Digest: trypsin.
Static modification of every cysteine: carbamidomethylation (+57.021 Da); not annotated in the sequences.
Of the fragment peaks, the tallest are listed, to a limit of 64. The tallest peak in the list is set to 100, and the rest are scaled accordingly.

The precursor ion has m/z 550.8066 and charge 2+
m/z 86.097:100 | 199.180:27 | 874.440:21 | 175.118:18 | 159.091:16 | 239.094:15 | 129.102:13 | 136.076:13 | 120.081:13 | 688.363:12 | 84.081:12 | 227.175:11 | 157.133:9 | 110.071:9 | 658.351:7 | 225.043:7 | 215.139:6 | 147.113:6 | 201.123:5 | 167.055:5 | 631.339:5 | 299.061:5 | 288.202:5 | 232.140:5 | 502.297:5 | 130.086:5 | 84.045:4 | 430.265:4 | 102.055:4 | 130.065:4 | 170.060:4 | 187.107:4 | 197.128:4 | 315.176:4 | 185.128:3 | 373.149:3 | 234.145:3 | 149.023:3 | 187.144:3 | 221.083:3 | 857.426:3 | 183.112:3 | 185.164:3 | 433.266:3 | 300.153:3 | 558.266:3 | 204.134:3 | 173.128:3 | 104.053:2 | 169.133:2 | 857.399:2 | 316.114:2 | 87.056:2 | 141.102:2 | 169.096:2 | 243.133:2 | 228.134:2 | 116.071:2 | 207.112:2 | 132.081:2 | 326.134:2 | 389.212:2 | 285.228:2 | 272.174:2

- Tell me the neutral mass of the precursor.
  1099.599 Da [(m/z − 1.00728) × 2].

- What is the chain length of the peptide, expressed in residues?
  9 residues long.

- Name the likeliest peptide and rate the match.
  - IIWGEIVDR [99%]

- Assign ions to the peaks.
  84.045 E-H2O immonium, 86.097 L/I immonium, 102.055 E immonium, 159.091 W immonium, 175.118 y1+, 199.180 a2+, 215.139 int(EI-CO), 227.175 b2+, 243.133 int(EI), 300.153 int(GEI), 373.149 int(WGE), 389.212 y3+, 502.297 y4+, 631.339 y5+, 688.363 y6+, 874.440 y7+